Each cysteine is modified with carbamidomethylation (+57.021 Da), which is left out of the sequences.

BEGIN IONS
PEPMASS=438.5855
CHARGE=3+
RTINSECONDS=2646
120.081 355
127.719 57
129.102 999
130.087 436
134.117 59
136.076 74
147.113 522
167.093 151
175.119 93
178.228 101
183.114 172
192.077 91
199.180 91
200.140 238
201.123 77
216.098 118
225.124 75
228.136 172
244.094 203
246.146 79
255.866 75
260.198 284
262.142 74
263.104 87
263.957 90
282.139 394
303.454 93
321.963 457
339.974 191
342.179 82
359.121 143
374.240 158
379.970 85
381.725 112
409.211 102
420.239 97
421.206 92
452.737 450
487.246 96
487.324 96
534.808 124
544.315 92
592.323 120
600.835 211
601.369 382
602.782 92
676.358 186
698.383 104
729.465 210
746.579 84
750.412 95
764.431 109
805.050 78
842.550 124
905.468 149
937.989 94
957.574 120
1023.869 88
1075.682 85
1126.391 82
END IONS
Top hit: LNEDLKNINIK, 99%
Error: -0.3 ppm; Matched intensity: 44%; Backbone bonds with an ion: 10 of 10; Protein's organism: Plasmodium berghei; Order taken from the database: none
Fragment annotation: y1 at 147.113 | y2 at 260.198 | y3 at 374.240 | y4 at 487.324 | y5 at 601.369 | y6 at 729.465 | y7 at 842.550 | y8 at 957.574 | y10++ at 600.835 | b2 at 228.136 | y1-H2O at 129.102 | y1-NH3 at 130.087 | y9-H2O++ at 534.808 | y10-NH3++ at 592.323 | a2 at 200.140 | internal NIN at 342.179 | internal NED at 359.121

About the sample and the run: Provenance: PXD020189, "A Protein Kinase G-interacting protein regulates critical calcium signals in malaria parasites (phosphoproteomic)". The sample comes from Plasmodium berghei ANKA. Sample details: strain: ANKA. The protease used was trypsin. MS instrument: Orbitrap Fusion Lumos.